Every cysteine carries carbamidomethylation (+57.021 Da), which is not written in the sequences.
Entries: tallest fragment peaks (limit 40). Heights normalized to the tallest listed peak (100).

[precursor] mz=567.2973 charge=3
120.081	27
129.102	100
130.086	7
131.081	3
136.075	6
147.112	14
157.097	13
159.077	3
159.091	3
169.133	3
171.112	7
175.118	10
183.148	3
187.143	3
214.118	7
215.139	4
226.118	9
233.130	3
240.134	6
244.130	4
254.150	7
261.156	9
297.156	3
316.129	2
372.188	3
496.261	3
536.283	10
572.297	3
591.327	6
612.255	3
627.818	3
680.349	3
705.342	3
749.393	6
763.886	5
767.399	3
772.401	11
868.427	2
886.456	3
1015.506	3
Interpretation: (+43.01)-IGTLEKEHNVFQNK (very high, 99%)
PTMs: carbamylation on the N-terminus; Elemental formula: C74H118N22O24; Theoretical neutral mass: 1698.8689 Da; Error: +0.7 ppm; Intensity explained: 76%; Neutral mass: 1698.870 Da
Fragment assignments: 120.081 = immonium F; 129.102 = a1; 130.086 = y1-17; 131.081 = y2^2+; 147.112 = y1; 157.097 = b1; 159.077 = internal GT; 187.143 = internal TL-28; 214.118 = b2; 215.139 = internal TL; 244.130 = y2-17; 261.156 = y2; 297.156 = b3-18; 372.188 = y3-17; 496.261 = y12^3+; 536.283 = y4; 572.297 = y9^2+; 627.818 = y10-18^2+; 749.393 = y6; 763.886 = y13-17^2+; 772.401 = y13^2+; 886.456 = y7; 1015.506 = y8

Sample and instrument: Source species: Homo sapiens. Conditions of this sample: material: lung tissue; clinical group: adjacent non-tumor lung; method: label-free LC-MS/MS, Q Exactive, basic reversed-phase fractionation; fraction: bRPLC fraction 04. Protein digestion was performed with trypsin. Fragmentation technique: HCD.